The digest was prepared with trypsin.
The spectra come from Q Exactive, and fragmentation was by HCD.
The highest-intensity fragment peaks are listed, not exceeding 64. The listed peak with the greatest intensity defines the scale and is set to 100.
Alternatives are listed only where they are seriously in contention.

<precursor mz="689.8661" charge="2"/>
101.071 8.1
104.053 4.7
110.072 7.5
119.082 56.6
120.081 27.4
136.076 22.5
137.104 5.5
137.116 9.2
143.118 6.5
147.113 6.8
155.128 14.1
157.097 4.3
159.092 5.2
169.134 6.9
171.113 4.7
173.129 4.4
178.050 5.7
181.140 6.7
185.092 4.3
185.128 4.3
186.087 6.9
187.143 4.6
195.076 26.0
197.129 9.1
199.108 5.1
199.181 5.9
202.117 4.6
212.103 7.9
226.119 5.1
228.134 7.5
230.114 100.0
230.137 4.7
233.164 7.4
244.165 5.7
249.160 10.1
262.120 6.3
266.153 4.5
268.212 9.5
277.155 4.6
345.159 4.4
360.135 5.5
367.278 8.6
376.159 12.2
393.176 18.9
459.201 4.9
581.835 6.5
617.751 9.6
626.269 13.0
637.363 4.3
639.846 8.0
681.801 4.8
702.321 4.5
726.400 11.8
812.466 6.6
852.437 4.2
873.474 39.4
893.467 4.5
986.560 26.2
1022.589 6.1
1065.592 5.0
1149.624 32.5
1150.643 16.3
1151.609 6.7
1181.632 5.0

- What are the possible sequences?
  TQYIFNNMVLK[+8.0142]
Conf.: 99%
Other candidates: n/a

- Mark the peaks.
  101.07  immonium Q
104.05  immonium M
120.08  immonium F
136.08  immonium Y
137.12  y1-18
155.13  y1
202.12  a2
212.10  b2-18
230.11  b2
249.16  int YI-28
262.12  int FN
268.21  y2
277.16  int YI
345.16  int NMV
360.14  int NNM
367.28  y3
376.16  int FNN
393.18  b3
459.20  int NNMV
726.40  y6
873.47  y7
986.56  y8
1149.62  y9

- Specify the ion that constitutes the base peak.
  m/z 230.114 corresponds to b2, i.e. the first 2 residues (TQ), charge 1+.

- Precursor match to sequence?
  Since the calculated m/z is 689.8676, the error works out to -2.1 ppm.